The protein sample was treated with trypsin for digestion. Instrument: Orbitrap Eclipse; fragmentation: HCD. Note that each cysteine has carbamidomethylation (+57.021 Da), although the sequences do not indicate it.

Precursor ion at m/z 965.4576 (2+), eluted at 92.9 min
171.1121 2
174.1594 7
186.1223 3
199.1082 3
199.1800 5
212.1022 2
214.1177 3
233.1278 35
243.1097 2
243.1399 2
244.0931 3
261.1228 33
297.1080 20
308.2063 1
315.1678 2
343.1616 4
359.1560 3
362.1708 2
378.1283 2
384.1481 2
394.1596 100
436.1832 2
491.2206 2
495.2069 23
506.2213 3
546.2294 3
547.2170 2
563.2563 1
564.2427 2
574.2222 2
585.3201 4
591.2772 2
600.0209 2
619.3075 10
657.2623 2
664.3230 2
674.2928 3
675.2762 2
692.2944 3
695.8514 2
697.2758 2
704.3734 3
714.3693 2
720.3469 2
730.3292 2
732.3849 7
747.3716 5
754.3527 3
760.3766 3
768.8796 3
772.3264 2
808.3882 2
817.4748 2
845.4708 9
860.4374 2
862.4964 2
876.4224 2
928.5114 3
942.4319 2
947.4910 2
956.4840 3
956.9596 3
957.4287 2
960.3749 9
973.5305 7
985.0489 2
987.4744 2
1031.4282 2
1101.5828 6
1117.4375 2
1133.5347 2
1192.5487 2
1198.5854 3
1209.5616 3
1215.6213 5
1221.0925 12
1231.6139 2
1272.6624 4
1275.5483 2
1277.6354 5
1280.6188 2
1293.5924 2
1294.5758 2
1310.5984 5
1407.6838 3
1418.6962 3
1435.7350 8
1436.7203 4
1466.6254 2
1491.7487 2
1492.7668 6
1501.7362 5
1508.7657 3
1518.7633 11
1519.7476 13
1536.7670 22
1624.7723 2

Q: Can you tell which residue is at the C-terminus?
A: Aspartate, symbol D.

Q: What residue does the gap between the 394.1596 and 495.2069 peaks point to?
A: The gap amounts to 101.0473; the matching residue is threonine (T) at residue mass 101.0477.

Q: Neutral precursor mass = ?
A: Result 1928.901 Da; calc: (m/z − 1.00728) × 2.

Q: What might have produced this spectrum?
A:
  LIKDDFLQQNGYTPYD	0.99

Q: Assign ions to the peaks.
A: int TP-CO = 171.1121; int TP = 199.1082; a2 = 199.1800; int PY-CO = 233.1278; int QN = 243.1097; int PY = 261.1228; y2 = 297.1080; int KDD = 359.1560; int YTP = 362.1708; int DDF = 378.1283; y3 = 394.1596; int NGYT = 436.1832; y4 = 495.2069; int KDDF = 506.2213; b5 = 585.3201; y6-H2O = 697.2758; b6-H2O = 714.3693; b6 = 732.3849; b13-NH3++ = 760.3766; b13++ = 768.8796; a7 = 817.4748; b7 = 845.4708; prec-NH3++ = 956.9596; b8 = 973.5305; b9 = 1101.5828; b10 = 1215.6213; b11 = 1272.6624; b12-NH3 = 1418.6962; b12 = 1435.7350; a13 = 1508.7657; b13-H2O = 1518.7633; b13-NH3 = 1519.7476; b13 = 1536.7670

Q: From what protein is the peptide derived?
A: V-type proton ATPase catalytic subunit A (Atp6v1a, G3H066), residues 514 to 529.

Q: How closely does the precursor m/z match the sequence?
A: Expected m/z 965.4651; deviation -7.7 ppm.